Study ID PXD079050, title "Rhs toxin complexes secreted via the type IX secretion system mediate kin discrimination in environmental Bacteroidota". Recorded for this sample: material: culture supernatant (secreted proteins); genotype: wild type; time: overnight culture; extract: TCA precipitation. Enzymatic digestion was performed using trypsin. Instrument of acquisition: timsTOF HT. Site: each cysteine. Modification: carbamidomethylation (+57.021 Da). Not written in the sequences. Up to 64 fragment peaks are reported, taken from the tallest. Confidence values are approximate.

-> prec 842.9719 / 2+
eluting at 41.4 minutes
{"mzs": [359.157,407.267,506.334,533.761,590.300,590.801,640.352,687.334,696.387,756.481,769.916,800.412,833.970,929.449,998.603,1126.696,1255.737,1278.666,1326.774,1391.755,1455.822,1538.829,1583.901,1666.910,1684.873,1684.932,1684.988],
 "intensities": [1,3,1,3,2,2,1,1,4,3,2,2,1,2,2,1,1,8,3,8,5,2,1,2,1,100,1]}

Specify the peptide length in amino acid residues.
It has 14 residues.

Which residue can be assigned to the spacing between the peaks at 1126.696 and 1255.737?
The gap is 129.041, which matches glutamate (E), residue mass 129.043.

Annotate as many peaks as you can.
407.267  y3+ +LFK
506.334  y4+ +V
756.481  y6+ +HL
998.603  y8+ +IE
1126.696  y9+ +K
1255.737  y10+ +E
1326.774  y11+ +A
1455.822  y12+ +E
1583.901  y13+ +Q
359.157  b3+ +TQE
687.334  b6+ +AEK
800.412  b7+ +I
929.449  b8+ +E
533.761  b9++ +H
590.300  b10++ +L
1278.666  b11+ +V
1391.755  b12+ +L
696.387  b12++
1538.829  b13+ +F
769.916  b13++
833.970  precursor-H2O++
1684.932  precursor+
590.801  b10++ isotope

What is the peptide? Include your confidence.
TQEAEKIEHLVLFK (prob. 99%)

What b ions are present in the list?
b3, b6, b7, b8, b9, b10, b11, b12 and b13.

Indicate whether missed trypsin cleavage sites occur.
1 found, after K6.